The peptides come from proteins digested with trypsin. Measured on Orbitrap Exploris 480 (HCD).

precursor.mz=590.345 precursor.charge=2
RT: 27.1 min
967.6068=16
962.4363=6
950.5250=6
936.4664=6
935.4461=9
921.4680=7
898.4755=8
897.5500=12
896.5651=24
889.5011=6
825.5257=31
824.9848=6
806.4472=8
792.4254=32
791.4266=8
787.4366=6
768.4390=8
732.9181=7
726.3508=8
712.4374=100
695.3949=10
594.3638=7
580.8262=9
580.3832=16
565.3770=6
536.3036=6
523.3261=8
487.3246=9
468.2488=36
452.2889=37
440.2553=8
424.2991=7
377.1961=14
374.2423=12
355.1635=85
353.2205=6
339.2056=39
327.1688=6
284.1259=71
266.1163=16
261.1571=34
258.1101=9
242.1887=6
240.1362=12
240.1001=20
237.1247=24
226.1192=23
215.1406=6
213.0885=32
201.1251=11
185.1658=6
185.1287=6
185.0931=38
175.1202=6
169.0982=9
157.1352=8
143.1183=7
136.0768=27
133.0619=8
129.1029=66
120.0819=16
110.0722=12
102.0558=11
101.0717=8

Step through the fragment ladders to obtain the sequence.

In neutral form, the 2+ precursor at m/z 590.345 has a mass of 1178.675 Da.

y ions: C-terminus first, starting mass water plus a proton (19.018):
y1 133.0619: +114.0441 = N
y2 261.1571: +128.0952 = K
y3 374.2423: +113.0852 = L/I
y4 487.3246: +113.0823 = L/I
y6 712.4374: +225.1128 = a gap that could be P + Q
y7 825.5257: +113.0883 = L/I
y8 896.5651: +71.0394 = A
y9 967.6068: +71.0417 = A
What remains between the final y ion and the whole peptide (MH+)? 212.08 = a gap that could be D + P

b series, read from the N-terminus, beginning at a proton (1.007):
b2 213.0885: +212.0812 = a gap that could be D + P
b3 284.1259: +71.0374 = A
b4 355.1635: +71.0376 = A
b5 468.2488: +113.0853 = L/I
b? 806.4472: +338.1984 = a gap (residues unknown)
Spacing between the final b ion and MH+ minus water: 355.22 = a gap (residues unknown)

Putting the steps together: (212.0812 Da)AAL(225.1128 Da)LLKN. This is not a full sequence. L stands for leucine or isoleucine, which have the same mass.

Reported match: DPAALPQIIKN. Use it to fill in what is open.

Gap 212.0812 -> DP (212.080)
Gap 225.1128 -> PQ (225.111)
Calculated mass 1178.666 Da; observed 1178.675 Da.

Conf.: high
Identified fragments: 133.06 is y1 +N; 261.16 is y2 +K; 374.24 is y3 +I; 487.32 is y4 +I; 712.44 is y6 +PQ; 825.53 is y7 +L; 896.57 is y8 +A; 967.61 is y9 +A; 213.09 is b2 +DP; 284.13 is b3 +A; 355.16 is b4 +A; 468.25 is b5 +L; 806.45 is b8 +PQI; 266.12 is b3-H2O; 185.09 is a2; 327.17 is a4; 440.26 is a5; 157.14 is internal AL-CO; 169.10 is internal PA; 185.13 is internal AL; 226.12 is internal PQ; 240.14 is internal PAA; 242.19 is internal IK; 339.21 is internal LPQ; 353.22 is internal PAAL; 452.29 is internal LPQI; 580.38 is internal PQIIK; 101.07 is imm(Q)